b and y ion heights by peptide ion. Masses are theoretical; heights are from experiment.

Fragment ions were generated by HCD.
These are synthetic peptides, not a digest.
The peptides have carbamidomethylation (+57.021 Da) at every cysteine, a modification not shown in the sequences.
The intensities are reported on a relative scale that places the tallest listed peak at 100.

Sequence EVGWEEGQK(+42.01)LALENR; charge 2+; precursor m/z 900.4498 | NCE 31
602.326 ... 100% y5
1070.595 ... 79% y9
289.162 ... 64% y2
715.410 ... 63% y6
1199.638 ... 61% y10
531.289 ... 59% y4
418.204 ... 58% y3
1328.680 ... 52% y11
885.515 ... 44% y7
175.119 ... 19% y1
286.140 ... 19% b3
1013.574 ... 14% y8
229.118 ... 12% b2
1571.781 ... 11% y13
472.219 ... 9% b4
601.262 ... 9% b5
730.304 ... 3% b6
1514.760 ... 3% y12
787.326 ... 2% b7
1085.490 ... 2% b9
915.384 ... 1% b8

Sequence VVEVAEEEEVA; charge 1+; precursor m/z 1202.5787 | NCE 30
328.187 ... 100% b3
427.255 ... 44% b4
885.420 ... 37% b8
498.292 ... 36% b5
756.377 ... 36% b7
199.144 ... 31% b2
627.335 ... 26% b6
1014.463 ... 16% b9
189.123 ... 4% y2

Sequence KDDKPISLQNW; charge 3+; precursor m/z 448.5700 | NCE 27
205.097 ... 100% y1
570.306 ... 54% b10²⁺
449.256 ... 46% b8²⁺
513.285 ... 41% b9²⁺
487.251 ... 34% b4
319.140 ... 27% y2
349.198 ... 27% b6²⁺
359.156 ... 18% b3
392.714 ... 16% b7²⁺
244.129 ... 14% b2
697.388 ... 13% b6
897.504 ... 13% b8
784.420 ... 8% b7
292.656 ... 7% b5²⁺
584.304 ... 5% b5
1025.563 ... 4% b9

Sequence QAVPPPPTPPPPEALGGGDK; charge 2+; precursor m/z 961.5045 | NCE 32
812.422 ... 100% y17²⁺
715.370 ... 52% y15²⁺
763.896 ... 23% y16²⁺
1134.579 ... 13% y12
1429.732 ... 9% y15
299.171 ... 7% b3
567.793 ... 7% y12²⁺
940.473 ... 4% y10
1332.679 ... 4% y14
147.113 ... 3% y1
200.103 ... 3% b2
433.204 ... 3% y5
617.325 ... 3% y7
1037.526 ... 3% y11
1526.785 ... 3% y16
262.140 ... 1% y2
376.183 ... 1% y4
396.224 ... 1% b4
1623.838 ... 1% y17

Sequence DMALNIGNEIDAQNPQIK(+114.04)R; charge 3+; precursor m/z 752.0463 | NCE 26
798.908 ... 100% y13²⁺
318.112 ... 91% b3
755.452 ... 72% y5
912.472 ... 67% y15²⁺
247.075 ... 56% b2
855.450 ... 46% y14²⁺
869.495 ... 37% y6
1183.618 ... 34% y9
969.014 ... 32% y16²⁺
1004.532 ... 31% y17²⁺
658.323 ... 21% b6
1068.591 ... 19% y8
417.257 ... 18% y2
431.196 ... 18% b4
997.554 ... 18% y7
545.239 ... 17% b5
175.119 ... 15% y1
770.397 ... 14% y12²⁺
378.230 ... 13% y5²⁺
1296.702 ... 9% y10
530.341 ... 7% y3
592.313 ... 7% y9²⁺
648.855 ... 7% y10²⁺
713.376 ... 5% y11²⁺
435.251 ... 4% y6²⁺
958.430 ... 4% b9
1071.514 ... 4% b10
499.281 ... 3% y7²⁺
534.799 ... 3% y8²⁺
1186.541 ... 3% b11
1596.809 ... 3% y13

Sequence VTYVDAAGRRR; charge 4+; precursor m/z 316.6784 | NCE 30
450.760 ... 100% y8²⁺
343.712 ... 93% y6²⁺
401.226 ... 80% y7²⁺
175.119 ... 72% y1
532.291 ... 21% y9²⁺
308.194 ... 13% y5²⁺
201.123 ... 9% b2
229.477 ... 6% y6³⁺
272.675 ... 4% y4²⁺
331.220 ... 2% y2
364.187 ... 1% b3

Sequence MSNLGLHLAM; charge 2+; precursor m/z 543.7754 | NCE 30
955.503 ... 100% y9
641.344 ... 84% y6
333.123 ... 67% b3
219.080 ... 58% b2
868.471 ... 57% y8
471.238 ... 43% y4
150.058 ... 41% y1
754.428 ... 32% y7
937.492 ... 23% b9
221.095 ... 21% y2
753.371 ... 17% b7
377.189 ... 15% b7²⁺
433.731 ... 11% b8²⁺
866.455 ... 11% b8
584.323 ... 9% y5
446.207 ... 8% b4

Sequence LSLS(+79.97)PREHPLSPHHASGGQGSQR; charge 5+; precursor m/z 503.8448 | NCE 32
447.231 ... 100% y4
390.210 ... 25% y3
175.119 ... 22% y1
303.178 ... 19% y2
776.365 ... 19% y8
847.402 ... 13% y9
492.734 ... 10% y10²⁺
689.333 ... 9% y7
758.374 ... 9% y15²⁺
505.919 ... 8% y15³⁺
575.290 ... 8% y5
609.790 ... 7% y12²⁺
632.311 ... 7% y6
653.306 ... 7% y13²⁺
561.263 ... 6% y11²⁺
709.848 ... 6% y14²⁺
195.608 ... 5% y3²⁺
201.123 ... 4% b2
433.215 ... 3% b11³⁺

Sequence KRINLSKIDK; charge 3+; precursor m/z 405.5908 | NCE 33
262.140 ... 100% y2
375.224 ... 70% y3
147.113 ... 63% y1
590.351 ... 63% y5
503.319 ... 44% y4
512.330 ... 44% b4
534.830 ... 41% b9²⁺
712.446 ... 37% b6
543.835 ... 33% y9²⁺
420.774 ... 30% b7²⁺
285.203 ... 15% b2
477.316 ... 15% b8²⁺
840.541 ... 15% b7
398.287 ... 11% b3

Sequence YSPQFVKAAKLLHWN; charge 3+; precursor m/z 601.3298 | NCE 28
776.443 ... 100% y13²⁺
251.103 ... 26% b2
819.959 ... 18% y14²⁺
663.888 ... 11% y11²⁺
742.425 ... 10% b13²⁺
133.061 ... 8% y1
319.140 ... 6% y2
456.199 ... 6% y3
727.917 ... 6% y12²⁺
682.367 ... 5% y5
540.819 ... 3% y9²⁺
569.283 ... 3% y4
952.536 ... 3% y8
810.462 ... 2% y6
881.499 ... 2% y7
1080.631 ... 2% y9

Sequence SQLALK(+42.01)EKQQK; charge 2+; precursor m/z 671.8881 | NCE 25
216.098 ... 100% b2
564.343 ... 91% y9²⁺
1014.594 ... 75% y8
830.473 ... 71% y6
943.557 ... 64% y7
329.182 ... 63% b3
660.367 ... 47% y5
400.219 ... 43% b4
1127.678 ... 43% y9
531.325 ... 30% y4
403.230 ... 27% y3
507.801 ... 26% y8²⁺
513.303 ... 23% b5
1068.605 ... 22% b9
812.451 ... 21% b7
683.409 ... 20% b6
1196.663 ... 20% b10
147.113 ... 19% y1
275.171 ... 17% y2
940.546 ... 12% b8
472.282 ... 11% y7²⁺
598.835 ... 11% b10²⁺
628.372 ... 9% y10²⁺
534.806 ... 6% b9²⁺
415.740 ... 1% y6²⁺

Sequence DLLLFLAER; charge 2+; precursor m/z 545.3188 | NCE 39
635.351 ... 100% y5
229.118 ... 95% b2
748.435 ... 80% y6
861.519 ... 37% y7
488.283 ... 34% y4
175.119 ... 33% y1
342.202 ... 27% b3
375.199 ... 19% y3
304.162 ... 6% y2
455.286 ... 2% b4

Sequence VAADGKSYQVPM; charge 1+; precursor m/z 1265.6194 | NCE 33
629.325 ... 100% b7
542.293 ... 82% b6
920.447 ... 82% b9
1019.516 ... 55% b10
171.113 ... 42% b2
792.389 ... 42% b8
357.177 ... 38% b4
414.198 ... 38% b5
247.111 ... 28% y2
242.150 ... 13% b3